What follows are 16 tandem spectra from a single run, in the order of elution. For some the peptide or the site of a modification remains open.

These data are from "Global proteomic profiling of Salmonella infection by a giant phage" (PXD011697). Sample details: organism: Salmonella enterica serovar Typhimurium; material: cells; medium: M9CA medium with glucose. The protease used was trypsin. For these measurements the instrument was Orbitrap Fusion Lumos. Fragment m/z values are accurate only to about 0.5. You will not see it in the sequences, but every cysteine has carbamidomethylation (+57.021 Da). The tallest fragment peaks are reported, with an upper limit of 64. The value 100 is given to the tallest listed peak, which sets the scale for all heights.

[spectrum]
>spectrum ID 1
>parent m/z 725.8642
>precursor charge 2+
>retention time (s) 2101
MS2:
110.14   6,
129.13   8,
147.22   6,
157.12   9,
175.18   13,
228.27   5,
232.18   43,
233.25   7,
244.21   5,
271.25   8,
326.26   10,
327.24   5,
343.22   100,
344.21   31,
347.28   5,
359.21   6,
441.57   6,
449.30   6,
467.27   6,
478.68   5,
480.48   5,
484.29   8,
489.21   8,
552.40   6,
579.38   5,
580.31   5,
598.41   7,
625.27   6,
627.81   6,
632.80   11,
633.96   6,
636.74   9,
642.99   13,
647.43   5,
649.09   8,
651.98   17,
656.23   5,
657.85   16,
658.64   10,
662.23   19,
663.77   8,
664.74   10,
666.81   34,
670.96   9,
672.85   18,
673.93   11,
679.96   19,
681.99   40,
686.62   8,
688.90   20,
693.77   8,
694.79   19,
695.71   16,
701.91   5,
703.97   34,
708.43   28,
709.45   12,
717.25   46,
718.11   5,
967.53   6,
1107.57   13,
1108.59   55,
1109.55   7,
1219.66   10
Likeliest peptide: RADPVINAEHDGR via the M+1 peak (very high, 99%)
Modified residues: none
Calculated monoisotopic mass: 1448.7120 Da
Fragment matches: 175.18: y1 | 232.18: y2 | 347.28: y3 | 484.29: y4 | 1107.57: y10 | 647.43: y12++ | 228.27: b2 | 343.22: b3 | 552.40: b10++ | 157.12: y1-H2O | 467.27: y4-NH3 | 326.26: b3-NH3 | 129.13: a1 | 717.25: prec-NH3++ | 110.14: immonium H

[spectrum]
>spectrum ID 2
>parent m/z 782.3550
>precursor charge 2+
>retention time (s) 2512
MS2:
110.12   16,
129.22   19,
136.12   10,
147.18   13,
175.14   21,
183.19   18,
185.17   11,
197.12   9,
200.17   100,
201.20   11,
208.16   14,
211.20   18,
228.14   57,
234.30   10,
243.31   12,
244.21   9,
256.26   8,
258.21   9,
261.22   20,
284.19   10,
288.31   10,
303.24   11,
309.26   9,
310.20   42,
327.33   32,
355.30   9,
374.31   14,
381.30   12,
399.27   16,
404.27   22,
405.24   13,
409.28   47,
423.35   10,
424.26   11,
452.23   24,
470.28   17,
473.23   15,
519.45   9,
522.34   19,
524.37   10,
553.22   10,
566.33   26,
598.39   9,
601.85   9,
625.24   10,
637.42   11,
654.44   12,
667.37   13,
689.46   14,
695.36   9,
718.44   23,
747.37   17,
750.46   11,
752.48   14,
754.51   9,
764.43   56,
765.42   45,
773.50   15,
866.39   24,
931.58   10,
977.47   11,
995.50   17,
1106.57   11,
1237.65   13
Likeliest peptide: NLVNQEGNENW(diox)SK (high, 90%)
Modified residues: dioxidation on W11
Calculated monoisotopic mass: 1562.6961 Da
Fragment matches: 147.18: y1 | 234.30: y2 | 452.23: y3 | 566.33: y4 | 695.36: y5 | 866.39: y7 | 995.50: y8 | 1237.65: y10 | 228.14: b2 | 327.33: b3 | 129.22: y1-H2O | 977.47: y8-H2O | 211.20: b2-NH3 | 309.26: b3-H2O | 310.20: b3-NH3 | 423.35: b4-H2O | 424.26: b4-NH3 | 200.17: a2 | 773.50: prec-H2O++

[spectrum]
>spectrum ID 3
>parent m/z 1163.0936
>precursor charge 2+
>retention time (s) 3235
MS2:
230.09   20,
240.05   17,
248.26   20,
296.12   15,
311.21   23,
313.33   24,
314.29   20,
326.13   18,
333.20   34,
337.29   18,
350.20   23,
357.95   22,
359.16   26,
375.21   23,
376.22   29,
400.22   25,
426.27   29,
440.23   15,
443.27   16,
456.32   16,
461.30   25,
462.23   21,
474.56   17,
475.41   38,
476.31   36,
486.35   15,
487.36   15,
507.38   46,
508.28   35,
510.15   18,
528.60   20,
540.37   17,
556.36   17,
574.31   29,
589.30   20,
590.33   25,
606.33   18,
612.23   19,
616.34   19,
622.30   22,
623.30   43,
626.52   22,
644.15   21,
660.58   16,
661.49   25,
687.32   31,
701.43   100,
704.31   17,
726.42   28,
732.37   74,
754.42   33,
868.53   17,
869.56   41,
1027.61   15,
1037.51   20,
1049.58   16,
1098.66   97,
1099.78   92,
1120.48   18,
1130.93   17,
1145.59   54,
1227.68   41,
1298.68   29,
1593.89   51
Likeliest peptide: no reliable match

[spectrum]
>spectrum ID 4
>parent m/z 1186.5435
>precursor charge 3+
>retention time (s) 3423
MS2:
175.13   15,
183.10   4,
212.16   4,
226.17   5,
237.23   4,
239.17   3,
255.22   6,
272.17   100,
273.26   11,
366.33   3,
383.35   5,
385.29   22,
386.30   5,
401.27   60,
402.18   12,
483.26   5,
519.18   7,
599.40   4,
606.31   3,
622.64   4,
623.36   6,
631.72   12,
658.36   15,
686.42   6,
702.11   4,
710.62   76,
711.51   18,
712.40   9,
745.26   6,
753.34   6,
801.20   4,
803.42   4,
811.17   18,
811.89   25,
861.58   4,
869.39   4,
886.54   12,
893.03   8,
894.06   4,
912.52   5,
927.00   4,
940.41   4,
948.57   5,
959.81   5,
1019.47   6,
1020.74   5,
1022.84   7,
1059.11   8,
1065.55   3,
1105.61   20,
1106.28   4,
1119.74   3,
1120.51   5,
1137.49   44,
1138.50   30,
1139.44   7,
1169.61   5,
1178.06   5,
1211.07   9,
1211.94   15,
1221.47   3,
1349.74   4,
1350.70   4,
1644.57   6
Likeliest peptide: EVRPPAGWEDPNGTNNSDSN(deam)GTPQAPRPVDEPR (high, 90%); or EVRPPAGWEDPNGTNNSDSNGTPQ(deam)APRPVDEPR (very low, 5%)
Same sequence; the site is what is uncertain.
Modified residues: deamidation on N20
Calculated monoisotopic mass: 3556.6203 Da
Fragment matches for the first candidate: 175.13: y1 | 272.17: y2 | 401.27: y3 | 712.40: y6 | 483.26: y8++ | 631.72: y11++ | 710.62: y13++ | 811.89: y15++ | 869.39: y16++ | 912.52: y17++ | 1105.61: y21++ | 1211.07: y23++ | 385.29: b3 | 1137.49: b10 | 811.17: b15++ | 255.22: y2-NH3 | 948.57: y8-NH3 | 1120.51: b10-NH3 | 386.30: b3 iso1 | 402.18: y3 iso1 | 1138.50: b10 iso1

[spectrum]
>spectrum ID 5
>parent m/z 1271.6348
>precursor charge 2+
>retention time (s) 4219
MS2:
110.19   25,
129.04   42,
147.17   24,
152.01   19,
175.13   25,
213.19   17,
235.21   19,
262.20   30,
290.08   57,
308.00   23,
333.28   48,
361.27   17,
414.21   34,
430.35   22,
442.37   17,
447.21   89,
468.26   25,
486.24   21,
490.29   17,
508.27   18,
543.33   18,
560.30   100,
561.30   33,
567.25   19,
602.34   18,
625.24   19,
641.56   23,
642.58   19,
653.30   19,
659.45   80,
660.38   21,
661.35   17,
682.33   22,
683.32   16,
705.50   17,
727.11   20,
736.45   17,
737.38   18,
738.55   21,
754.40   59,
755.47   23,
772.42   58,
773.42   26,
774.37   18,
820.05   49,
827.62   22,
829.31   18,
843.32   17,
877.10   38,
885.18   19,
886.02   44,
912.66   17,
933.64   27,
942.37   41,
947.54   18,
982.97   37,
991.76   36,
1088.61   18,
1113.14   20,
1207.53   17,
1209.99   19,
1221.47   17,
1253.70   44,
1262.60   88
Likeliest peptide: unassigned

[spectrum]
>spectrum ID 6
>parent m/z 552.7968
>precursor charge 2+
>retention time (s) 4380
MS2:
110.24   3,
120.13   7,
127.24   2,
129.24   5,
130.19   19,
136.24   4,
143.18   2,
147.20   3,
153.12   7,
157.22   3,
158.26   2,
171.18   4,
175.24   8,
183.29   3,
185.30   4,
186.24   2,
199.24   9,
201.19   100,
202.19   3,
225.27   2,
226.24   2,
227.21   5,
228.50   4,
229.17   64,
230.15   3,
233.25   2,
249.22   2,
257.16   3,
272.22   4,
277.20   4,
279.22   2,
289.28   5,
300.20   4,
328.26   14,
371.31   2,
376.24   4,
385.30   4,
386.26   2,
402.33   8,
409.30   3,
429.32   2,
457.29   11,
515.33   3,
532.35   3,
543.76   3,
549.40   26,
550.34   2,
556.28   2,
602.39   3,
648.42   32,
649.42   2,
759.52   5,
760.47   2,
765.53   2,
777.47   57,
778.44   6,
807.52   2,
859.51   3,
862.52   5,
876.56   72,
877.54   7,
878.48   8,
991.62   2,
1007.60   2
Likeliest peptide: (+26)-AMVEVFLNR (high, 85%)
Modified residues: an acetaldehyde adduct on the N-terminus
Calculated monoisotopic mass: 1103.5798 Da
Fragment matches: 175.24: y1 | 289.28: y2 | 402.33: y3 | 549.40: y4 | 648.42: y5 | 777.47: y6 | 876.56: y7 | 1007.60: y8 | 229.17: b2 | 328.26: b3 | 457.29: b4 | 556.28: b5 | 157.22: y1-H2O | 272.22: y2-NH3 | 385.30: y3-NH3 | 532.35: y4-NH3 | 759.52: y6-H2O | 859.51: y7-NH3 | 201.19: a2 | 300.20: a3 | 429.32: a4 | 120.13: immonium F | 550.34: y4 iso1 | 649.42: y5 iso1 | 778.44: y6 iso1 | 877.54: y7 iso1

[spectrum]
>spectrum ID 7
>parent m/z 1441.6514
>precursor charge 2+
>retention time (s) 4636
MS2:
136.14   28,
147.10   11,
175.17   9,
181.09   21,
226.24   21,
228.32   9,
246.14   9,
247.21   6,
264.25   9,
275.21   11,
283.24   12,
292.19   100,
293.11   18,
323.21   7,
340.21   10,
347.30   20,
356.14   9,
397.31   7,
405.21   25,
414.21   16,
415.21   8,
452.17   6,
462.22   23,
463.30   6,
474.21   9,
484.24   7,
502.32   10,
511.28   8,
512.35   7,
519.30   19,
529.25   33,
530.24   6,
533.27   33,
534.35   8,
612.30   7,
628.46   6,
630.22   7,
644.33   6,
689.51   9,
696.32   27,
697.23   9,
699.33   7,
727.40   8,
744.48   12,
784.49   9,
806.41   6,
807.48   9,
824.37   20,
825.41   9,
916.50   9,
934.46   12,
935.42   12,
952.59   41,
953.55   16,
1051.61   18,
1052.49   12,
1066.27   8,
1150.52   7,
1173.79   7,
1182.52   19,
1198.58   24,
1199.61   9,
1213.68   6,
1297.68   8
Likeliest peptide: YQINPQGMDTSSM(ox)DVFVQQYADTVK via the M+1 peak (moderate, 65%); or YQINPQGM(ox)DTSSMDVFVQQYADTVK via the M+1 peak (very low, 30%)
Same sequence; the site is what is uncertain.
Fragment matches for the first candidate: 147.10: y1 | 246.14: y2 | 347.30: y3 | 462.22: y4 | 533.27: y5 | 696.32: y6 | 824.37: y7 | 952.59: y8 | 1051.61: y9 | 1198.58: y10 | 1297.68: y11 | 292.19: b2 | 405.21: b3 | 519.30: b4 | 744.48: b6 | 228.32: y2-H2O | 806.41: y7-H2O | 807.48: y7-NH3 | 934.46: y8-H2O | 275.21: b2-NH3 | 502.32: b4-NH3 | 727.40: b6-NH3 | 784.49: b7-NH3 | 264.25: a2 | 463.30: y4 iso1 | 534.35: y5 iso1 | 697.23: y6 iso1 | 825.41: y7 iso1 | 953.55: y8 iso1 | 1052.49: y9 iso1 | 1199.61: y10 iso1

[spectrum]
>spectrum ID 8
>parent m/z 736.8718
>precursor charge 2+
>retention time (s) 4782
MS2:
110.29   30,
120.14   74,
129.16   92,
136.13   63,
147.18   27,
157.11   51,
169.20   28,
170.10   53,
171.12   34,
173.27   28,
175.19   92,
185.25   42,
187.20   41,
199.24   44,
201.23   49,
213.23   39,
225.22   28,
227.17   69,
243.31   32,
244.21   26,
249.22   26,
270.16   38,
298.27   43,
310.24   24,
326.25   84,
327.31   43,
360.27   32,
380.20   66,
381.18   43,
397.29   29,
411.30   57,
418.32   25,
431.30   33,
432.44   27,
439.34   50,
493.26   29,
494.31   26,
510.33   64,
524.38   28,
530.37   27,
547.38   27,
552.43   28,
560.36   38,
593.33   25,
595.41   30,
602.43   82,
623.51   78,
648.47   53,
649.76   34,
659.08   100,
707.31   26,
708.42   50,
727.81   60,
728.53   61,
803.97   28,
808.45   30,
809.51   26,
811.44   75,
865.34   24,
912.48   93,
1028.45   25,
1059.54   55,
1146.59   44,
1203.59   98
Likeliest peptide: GVIGSFTYTEKDR (very high, 99%)
Modified residues: none
Calculated monoisotopic mass: 1471.7307 Da
Fragment matches: 175.19: y1 | 418.32: y3 | 547.38: y4 | 648.47: y5 | 811.44: y6 | 912.48: y7 | 1059.54: y8 | 1146.59: y9 | 1203.59: y10 | 602.43: y10++ | 659.08: y11++ | 708.42: y12++ | 157.11: b2 | 270.16: b3 | 593.33: y10-H2O++ | 310.24: b4-NH3 | 129.16: a2 | 397.29: y6-H2O++ or b5-NH3 | 530.37: y8++ or y4-NH3 | 727.81: prec-H2O++ | 120.14: immonium F | 136.13: immonium Y

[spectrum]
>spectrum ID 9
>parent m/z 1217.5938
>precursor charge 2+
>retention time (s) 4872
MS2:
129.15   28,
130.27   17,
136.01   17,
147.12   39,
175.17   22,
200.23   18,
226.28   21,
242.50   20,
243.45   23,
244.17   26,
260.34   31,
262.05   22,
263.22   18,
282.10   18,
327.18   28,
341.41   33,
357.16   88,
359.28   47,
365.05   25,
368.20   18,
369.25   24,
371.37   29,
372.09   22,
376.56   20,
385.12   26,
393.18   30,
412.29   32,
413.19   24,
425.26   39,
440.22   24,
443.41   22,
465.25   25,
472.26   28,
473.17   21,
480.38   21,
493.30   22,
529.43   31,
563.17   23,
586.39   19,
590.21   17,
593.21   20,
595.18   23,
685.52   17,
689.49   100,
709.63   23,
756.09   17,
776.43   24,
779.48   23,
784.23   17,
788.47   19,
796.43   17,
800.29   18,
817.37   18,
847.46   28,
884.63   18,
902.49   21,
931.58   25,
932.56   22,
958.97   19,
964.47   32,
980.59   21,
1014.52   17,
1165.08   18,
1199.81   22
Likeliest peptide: LENMFANM(ox)TEGEVHEVNIVLK via the M+1 peak (moderate, 70%); or LENM(ox)FANMTEGEVHEVNIVLK via the M+1 peak (very low, 20%)
Same sequence; the site is what is uncertain.
Fragment matches for the first candidate: 147.12: y1 | 260.34: y2 | 359.28: y3 | 472.26: y4 | 586.39: y5 | 685.52: y6 | 357.16: b3 | 129.15: y1-H2O | 341.41: y3-H2O | 964.47: y17-H2O++

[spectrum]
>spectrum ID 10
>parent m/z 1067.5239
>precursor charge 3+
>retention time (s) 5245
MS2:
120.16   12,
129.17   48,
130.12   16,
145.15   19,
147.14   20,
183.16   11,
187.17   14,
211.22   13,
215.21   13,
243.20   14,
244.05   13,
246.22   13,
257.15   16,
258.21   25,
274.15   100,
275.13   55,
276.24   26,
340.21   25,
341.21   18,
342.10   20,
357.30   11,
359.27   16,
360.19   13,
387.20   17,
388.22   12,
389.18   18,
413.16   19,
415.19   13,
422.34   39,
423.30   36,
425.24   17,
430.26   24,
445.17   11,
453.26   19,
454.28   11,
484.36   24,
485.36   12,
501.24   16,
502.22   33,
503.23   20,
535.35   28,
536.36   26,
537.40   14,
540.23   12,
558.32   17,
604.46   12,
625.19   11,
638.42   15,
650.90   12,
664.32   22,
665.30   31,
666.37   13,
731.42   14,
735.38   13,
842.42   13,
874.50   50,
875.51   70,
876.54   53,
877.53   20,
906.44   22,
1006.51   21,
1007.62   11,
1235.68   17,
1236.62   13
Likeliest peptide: SAKPYLALNCASIPEDAVESELFGHAPEGK (high, 90%)
Modified residues: only the fixed ones
Calculated monoisotopic mass: 3199.5496 Da
Fragment matches: 147.14: y1 | 430.26: y4 | 501.24: y5 | 638.42: y6 | 842.42: y8 | 650.90: y12++ | 906.44: y17++ | 1235.68: y23++ | 274.15: b5++ | 731.42: b7 | 129.17: y1-H2O | 187.17: y2-NH3 | 413.16: y4-NH3 | 1006.51: y19++ or b19-H2O++ | 120.16: immonium F

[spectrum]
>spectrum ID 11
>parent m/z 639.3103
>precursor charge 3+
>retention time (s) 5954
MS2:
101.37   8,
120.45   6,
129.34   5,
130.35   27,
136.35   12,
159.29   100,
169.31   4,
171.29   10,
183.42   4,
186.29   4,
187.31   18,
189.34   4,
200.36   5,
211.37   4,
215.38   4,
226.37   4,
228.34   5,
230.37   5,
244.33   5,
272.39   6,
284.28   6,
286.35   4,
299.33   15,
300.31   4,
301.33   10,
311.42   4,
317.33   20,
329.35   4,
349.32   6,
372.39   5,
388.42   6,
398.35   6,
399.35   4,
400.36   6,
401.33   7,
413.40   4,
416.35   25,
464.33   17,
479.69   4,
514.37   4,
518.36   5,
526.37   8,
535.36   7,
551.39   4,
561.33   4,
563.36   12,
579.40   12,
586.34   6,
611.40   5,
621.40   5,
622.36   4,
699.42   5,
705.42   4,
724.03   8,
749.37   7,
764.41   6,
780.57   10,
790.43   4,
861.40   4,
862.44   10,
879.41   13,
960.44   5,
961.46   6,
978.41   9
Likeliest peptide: unassigned

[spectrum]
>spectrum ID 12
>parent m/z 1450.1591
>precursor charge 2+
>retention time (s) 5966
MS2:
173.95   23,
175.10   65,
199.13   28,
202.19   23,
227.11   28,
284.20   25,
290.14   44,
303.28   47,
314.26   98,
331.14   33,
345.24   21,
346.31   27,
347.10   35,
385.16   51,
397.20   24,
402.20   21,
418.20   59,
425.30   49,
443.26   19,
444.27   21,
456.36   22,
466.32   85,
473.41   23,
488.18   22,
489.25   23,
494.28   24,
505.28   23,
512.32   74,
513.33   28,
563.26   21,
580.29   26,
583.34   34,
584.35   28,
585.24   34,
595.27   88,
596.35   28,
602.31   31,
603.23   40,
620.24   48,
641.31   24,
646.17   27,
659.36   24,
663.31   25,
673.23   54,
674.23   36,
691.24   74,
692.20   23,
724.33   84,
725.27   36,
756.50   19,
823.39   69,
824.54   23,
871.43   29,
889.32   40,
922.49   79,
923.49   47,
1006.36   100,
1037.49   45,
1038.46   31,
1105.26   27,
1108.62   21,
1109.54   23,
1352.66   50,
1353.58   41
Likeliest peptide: AW(diox)QSDAPTPESPFTPFADVVEEYQR (high, 85%)
Modified residues: dioxidation on W2
Calculated monoisotopic mass: 2898.2984 Da
Fragment matches: 175.10: y1 | 303.28: y2 | 466.32: y3 | 595.27: y4 | 724.33: y5 | 823.39: y6 | 922.49: y7 | 1037.49: y8 | 1108.62: y9 | 1352.66: y11 | 1105.26: y19++ | 290.14: b2 | 418.20: b3 | 505.28: b4 | 620.24: b5 | 691.24: b6 | 889.32: b8 | 488.18: b4-NH3 | 602.31: b5-H2O | 603.23: b5-NH3 | 673.23: b6-H2O | 871.43: b8-H2O | 663.31: a6 | 596.35: y4 iso1 | 692.20: b6 iso1 | 725.27: y5 iso1 | 824.54: y6 iso1 | 923.49: y7 iso1 | 1038.46: y8 iso1 | 1353.58: y11 iso1

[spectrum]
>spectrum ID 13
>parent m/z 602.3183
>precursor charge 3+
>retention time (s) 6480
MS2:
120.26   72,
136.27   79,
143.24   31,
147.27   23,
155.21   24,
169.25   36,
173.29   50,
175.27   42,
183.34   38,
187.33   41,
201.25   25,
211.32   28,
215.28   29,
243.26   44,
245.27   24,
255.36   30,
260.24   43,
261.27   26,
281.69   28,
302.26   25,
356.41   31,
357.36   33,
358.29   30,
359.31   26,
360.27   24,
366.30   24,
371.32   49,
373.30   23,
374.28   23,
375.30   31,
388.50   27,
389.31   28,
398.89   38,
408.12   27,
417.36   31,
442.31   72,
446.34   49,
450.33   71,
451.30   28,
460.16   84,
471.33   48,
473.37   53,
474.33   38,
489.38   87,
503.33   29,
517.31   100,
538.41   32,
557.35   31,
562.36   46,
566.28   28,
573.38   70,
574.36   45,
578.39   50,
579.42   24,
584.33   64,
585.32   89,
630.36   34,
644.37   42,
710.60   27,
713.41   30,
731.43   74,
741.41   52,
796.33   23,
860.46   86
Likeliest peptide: (+26)-AGFSALASTIETLAAAER (high, 90%)
Modified residues: an acetaldehyde adduct on the N-terminus
Calculated monoisotopic mass: 1803.9367 Da
Fragment matches: 175.27: y1 | 375.30: y3 | 446.34: y4 | 517.31: y5 | 630.36: y6 | 860.46: y8 | 155.21: b2 | 302.26: b3 | 389.31: b4 | 460.16: b5 | 573.38: b6 | 644.37: b7 | 473.37: b10++ | 366.30: y7++ or b8++ | 713.41: b8-H2O or y7-H2O | 731.43: y7 or b8 | 120.26: immonium F

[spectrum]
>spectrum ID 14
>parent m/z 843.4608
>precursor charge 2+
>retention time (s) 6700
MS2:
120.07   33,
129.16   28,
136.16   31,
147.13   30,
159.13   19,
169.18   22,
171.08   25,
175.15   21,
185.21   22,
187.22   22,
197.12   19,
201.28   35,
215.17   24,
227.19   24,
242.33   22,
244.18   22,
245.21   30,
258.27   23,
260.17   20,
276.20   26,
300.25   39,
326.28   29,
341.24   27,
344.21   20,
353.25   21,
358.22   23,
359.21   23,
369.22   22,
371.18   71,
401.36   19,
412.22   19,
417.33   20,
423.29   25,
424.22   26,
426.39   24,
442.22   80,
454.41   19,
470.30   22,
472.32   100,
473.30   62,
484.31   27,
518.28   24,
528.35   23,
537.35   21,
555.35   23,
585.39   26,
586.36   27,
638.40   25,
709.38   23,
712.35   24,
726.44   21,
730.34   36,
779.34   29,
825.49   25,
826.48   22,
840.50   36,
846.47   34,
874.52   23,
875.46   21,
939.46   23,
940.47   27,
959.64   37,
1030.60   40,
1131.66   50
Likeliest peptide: (ac)-GAEAALTALEMINVLK (high, 85%)
Modified residues: acetylation on the N-terminus
Calculated monoisotopic mass: 1684.9070 Da
Fragment matches: 147.13: y1 | 260.17: y2 | 586.36: y5 | 846.47: y7 | 959.64: y8 | 1030.60: y9 | 1131.66: y10 | 171.08: b2 | 300.25: b3 | 371.18: b4 | 442.22: b5 | 555.35: b6 | 840.50: b9 | 129.16: y1-H2O | 341.24: y3-H2O | 353.25: b4-H2O | 424.22: b5-H2O | 537.35: b6-H2O | 638.40: b7-H2O | 709.38: b8-H2O

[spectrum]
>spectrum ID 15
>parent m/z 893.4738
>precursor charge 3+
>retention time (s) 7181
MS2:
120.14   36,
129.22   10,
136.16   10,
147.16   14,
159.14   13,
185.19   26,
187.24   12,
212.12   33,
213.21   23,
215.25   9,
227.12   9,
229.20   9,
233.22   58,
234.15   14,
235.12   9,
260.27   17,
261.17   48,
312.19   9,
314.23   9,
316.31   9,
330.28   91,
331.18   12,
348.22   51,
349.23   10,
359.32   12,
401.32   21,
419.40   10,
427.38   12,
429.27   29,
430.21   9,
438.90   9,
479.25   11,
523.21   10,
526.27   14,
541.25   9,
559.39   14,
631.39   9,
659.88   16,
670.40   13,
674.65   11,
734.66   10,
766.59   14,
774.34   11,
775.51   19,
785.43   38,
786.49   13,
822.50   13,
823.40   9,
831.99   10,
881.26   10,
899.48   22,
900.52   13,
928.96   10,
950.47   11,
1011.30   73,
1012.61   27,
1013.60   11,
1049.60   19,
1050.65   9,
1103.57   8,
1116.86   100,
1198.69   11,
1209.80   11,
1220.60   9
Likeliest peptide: LFSVPNPGAAEDFLSVINPESLVIK and a sodium ion in place of a proton (+21.982 Da), position not fixed by the fragments (high, 90%)
Fragment matches: 147.16: y1 | 260.27: y2 | 359.32: y3 | 559.39: y5 | 785.43: y7 | 899.48: y8 | 1012.61: y9 | 1198.69: y11 | 1011.30: y19++ | 1116.86: y21++ | 1209.80: y23++ | 261.17: b2 | 348.22: b3 | 1220.60: b12 | 670.40: y6-H2O | 429.27: b4-H2O | 526.27: b5-H2O | 775.51: b15-H2O++ | 233.22: a2 | 120.14: immonium F | 430.21: b4-H2O iso1 | 786.49: y7 iso1 | 900.52: y8 iso1 | 1013.60: y9 iso1

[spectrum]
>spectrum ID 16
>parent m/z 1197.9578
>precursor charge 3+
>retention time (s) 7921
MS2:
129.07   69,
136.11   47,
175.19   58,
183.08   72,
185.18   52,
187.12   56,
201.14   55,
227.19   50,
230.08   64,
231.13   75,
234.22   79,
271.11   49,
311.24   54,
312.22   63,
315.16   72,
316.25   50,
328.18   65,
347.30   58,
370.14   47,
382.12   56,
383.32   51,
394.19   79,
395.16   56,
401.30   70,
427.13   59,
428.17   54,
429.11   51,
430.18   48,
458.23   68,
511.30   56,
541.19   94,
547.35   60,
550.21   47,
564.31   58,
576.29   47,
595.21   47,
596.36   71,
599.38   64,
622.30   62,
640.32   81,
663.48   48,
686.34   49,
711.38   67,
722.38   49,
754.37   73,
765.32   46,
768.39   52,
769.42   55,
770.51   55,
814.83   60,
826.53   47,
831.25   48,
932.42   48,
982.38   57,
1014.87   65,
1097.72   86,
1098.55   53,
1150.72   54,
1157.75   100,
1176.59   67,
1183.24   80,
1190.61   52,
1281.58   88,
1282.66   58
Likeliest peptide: KVDDHTVQFVLTRPEAPFLADLAM(ox)DFASILSK via the M+1 peak (high, 90%)
Modified residues: oxidation on M24
Calculated monoisotopic mass: 3589.8491 Da
Fragment matches: 234.22: y2 | 347.30: y3 | 547.35: y5 | 765.32: y7 | 458.23: b4 | 595.21: b5 | 1097.72: b19++ | 1190.61: b21++ | 129.07: y1-H2O | 315.16: a3 | 770.51: b13++ or y21+++